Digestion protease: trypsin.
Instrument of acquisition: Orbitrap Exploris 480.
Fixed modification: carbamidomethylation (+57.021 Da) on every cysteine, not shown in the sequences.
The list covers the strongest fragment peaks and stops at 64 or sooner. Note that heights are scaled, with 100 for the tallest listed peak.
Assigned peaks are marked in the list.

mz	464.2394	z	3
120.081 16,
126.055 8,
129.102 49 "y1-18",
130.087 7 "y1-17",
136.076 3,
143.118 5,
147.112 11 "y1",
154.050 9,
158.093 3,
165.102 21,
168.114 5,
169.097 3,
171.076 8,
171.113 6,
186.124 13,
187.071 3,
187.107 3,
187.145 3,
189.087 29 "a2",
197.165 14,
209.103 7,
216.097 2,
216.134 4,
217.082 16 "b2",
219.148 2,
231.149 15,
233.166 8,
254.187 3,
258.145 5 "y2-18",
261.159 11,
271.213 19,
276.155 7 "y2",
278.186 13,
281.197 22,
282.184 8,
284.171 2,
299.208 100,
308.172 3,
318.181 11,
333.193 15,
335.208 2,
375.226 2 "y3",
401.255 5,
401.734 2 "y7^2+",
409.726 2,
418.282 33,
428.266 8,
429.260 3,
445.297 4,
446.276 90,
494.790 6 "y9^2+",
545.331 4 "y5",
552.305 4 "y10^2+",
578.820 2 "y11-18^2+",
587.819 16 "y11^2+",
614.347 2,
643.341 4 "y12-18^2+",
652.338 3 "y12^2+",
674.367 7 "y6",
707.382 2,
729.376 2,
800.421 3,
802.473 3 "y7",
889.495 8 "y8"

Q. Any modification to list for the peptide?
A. Negative.

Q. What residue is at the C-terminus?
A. Lysine, written K.

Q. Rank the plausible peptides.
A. SEADVSKEVAVEK
Confidence: 0.99

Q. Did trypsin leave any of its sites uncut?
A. Cleavage did not occur after K7; the total is 1.

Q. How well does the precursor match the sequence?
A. The mass error is -1.7 ppm, as the calculated m/z is 464.2402.